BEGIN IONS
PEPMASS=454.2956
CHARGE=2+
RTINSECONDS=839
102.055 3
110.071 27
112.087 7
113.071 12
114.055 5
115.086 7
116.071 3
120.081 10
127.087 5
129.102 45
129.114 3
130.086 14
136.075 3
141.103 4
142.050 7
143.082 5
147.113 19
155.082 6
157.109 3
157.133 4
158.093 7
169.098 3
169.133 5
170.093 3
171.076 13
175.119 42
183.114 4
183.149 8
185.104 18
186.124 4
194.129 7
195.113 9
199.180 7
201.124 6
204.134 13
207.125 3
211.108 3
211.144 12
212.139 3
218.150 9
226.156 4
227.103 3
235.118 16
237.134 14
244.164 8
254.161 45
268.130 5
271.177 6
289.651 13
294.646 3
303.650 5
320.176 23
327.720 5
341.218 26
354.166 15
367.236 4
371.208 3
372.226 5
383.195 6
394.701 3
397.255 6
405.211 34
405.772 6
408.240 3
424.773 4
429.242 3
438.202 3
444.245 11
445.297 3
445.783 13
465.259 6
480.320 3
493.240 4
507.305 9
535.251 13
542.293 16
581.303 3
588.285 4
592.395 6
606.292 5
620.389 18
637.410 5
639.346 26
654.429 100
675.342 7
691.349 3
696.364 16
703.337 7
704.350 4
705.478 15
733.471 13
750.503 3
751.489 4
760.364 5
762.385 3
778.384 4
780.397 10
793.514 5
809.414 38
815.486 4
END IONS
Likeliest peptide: PRPGVLLR
Est. probability: 0.98
Lower-ranked matches: n/a
Mods: none
Formula: C41H74N14O9
Theoretical neutral mass: 906.5763 Da
Mass error: +0.4 ppm
Bonds covered: 6 of 7
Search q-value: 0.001
Protein match: Coagulation factor VII (F7, P08709)
Residues: 455-462
Taxon: Homo sapiens
Measured neutral mass: 906.577 Da
Stretches of unproven order: P3-G4
Fragment assignments: 175.12 -> y(1); 654.43 -> y(6); 327.72 -> y(6)++; 405.77 -> y(7)++; 254.16 -> b(2); 408.24 -> b(4); 507.31 -> b(5); 620.39 -> b(6); 733.47 -> b(7); 367.24 -> b(7)++; 157.11 -> y(1)-H2O; 158.09 -> y(1)-NH3; 271.18 -> y(2)-NH3; 637.41 -> y(6)-NH3; 793.51 -> y(7)-NH3; 397.26 -> y(7)-NH3++; 237.13 -> b(2)-NH3; 592.40 -> a(6); 705.48 -> a(7); 445.30 -> parent-H2O++; 445.78 -> parent-NH3++; 480.32 -> PGVLL internal; 112.09 -> Imm-R-NH3; 129.11 -> Imm-R

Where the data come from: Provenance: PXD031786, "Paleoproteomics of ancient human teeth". The sample was sourced from Homo sapiens. Sample conditions: material: ancient tooth. The proteins had been digested by trypsin. For these measurements the instrument was Orbitrap Exploris 480.